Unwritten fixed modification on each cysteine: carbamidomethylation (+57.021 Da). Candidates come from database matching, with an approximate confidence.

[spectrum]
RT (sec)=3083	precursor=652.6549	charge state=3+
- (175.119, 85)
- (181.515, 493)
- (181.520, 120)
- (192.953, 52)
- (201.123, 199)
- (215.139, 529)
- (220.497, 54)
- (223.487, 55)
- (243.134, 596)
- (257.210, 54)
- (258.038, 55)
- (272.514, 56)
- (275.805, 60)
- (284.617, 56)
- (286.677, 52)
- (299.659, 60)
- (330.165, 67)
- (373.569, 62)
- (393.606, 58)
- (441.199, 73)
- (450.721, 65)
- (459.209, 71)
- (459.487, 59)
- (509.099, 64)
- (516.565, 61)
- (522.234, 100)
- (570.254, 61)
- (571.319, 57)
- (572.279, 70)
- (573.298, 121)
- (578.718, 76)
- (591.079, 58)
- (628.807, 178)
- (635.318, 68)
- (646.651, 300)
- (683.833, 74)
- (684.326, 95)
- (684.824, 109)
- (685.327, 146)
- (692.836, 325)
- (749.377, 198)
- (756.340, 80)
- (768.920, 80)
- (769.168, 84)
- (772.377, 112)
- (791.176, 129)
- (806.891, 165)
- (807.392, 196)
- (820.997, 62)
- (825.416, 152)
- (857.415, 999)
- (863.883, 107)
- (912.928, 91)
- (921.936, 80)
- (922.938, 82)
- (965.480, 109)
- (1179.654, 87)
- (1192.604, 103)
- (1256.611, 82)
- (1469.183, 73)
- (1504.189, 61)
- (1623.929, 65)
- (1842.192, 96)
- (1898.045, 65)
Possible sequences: {"LETDIQNLEQHLEAM(+15.99)R": 0.99}
Chemical formula: C81H134N24O30S; Calculated mass: 1954.9418 Da; Precursor mass error: +0.5 ppm; Bond coverage: 11 of 15
Labelled peaks: 175.119 = y1+, 215.139 = a2+, 243.134 = b2+, 330.165 = int(TDI), 441.199 = b4-H2O+, 450.721 = y7++, 459.209 = b4+, 522.234 = y4+, 571.319 = y5-CH4SO+, 628.807 = y10++, 635.318 = y5+, 646.651 = p-H2O+++, 683.833 = y11-H2O++, 684.326 = y11-NH3++, 684.824 = y11-NH3++ 13C, 685.327 = y11-NH3++ 13C2, 692.836 = y11++, 749.377 = y12++, 772.377 = y6+, 806.891 = y13++, 807.392 = y13++ 13C, 825.416 = y14-CH4SO++, 857.415 = y14++, 912.928 = y15-H2O++, 921.936 = y15++, 965.480 = y8-CH4SO+, 1192.604 = y10-CH4SO+, 1256.611 = y10+

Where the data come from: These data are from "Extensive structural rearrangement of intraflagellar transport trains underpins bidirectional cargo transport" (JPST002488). In terms of species, the sample is from Chlamydomonas reinhardtii. Experimental condition: strain: CC-4422 (dhc1b-3, mt+); genotype: dhc1b-3 temperature-sensitive dynein-2 heavy chain mutant; material: cilia; treatment: 34 °C for 10 hours, in situ DSSO cross-linking; medium: Tris-acetate-phosphate (TAP); extract: DSSO cross-linked peptides, size exclusion chromatography fraction; fraction: SEC C4. The peptides result from digestion with trypsin. Source instrument: Orbitrap Eclipse.